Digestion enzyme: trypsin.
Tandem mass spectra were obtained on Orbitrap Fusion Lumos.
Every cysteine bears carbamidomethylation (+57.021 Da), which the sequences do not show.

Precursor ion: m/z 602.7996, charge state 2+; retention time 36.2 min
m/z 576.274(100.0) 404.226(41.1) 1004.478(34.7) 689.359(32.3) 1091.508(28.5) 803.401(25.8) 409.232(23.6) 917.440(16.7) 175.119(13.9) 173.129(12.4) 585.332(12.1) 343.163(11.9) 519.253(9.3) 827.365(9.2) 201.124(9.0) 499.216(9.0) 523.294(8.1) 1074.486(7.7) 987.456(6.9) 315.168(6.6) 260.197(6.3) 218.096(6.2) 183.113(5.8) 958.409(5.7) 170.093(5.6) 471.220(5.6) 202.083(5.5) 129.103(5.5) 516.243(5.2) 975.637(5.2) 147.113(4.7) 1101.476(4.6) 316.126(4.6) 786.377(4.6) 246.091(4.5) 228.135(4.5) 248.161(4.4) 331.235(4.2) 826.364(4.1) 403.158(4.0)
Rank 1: LSSNNIGDTGAR
Confidence: confident
PTMs: none
Chemical formula: C47H81N17O20
Calculated mass: 1203.5844 Da
Error: +0.2 ppm
Backbone bonds with an ion: 9 of 11
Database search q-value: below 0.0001
Protein match: Leucine-rich repeat-containing protein 34 (g.22984, A0A1B6GN70)
Measured neutral mass: 1203.585 Da
Stretches of unproven order: T9-A11
Labelled peaks: 576.274 y6+, 404.226 y4+, 1004.478 y10+, 689.359 y7+, 1091.508 y11+, 803.401 y8+, 917.440 y9+, 175.119 y1+, 173.129 a2+, 519.253 y5+, 201.124 b2+, 499.216 b5-NH3+, 1074.486 y11-NH3+, 987.456 y10-NH3+, 183.113 b2-H2O+, 202.083 SN internal, 516.243 b5+, 316.126 SNN internal, 786.377 y8-NH3+, 228.135 NI internal, 403.158 SSNN internal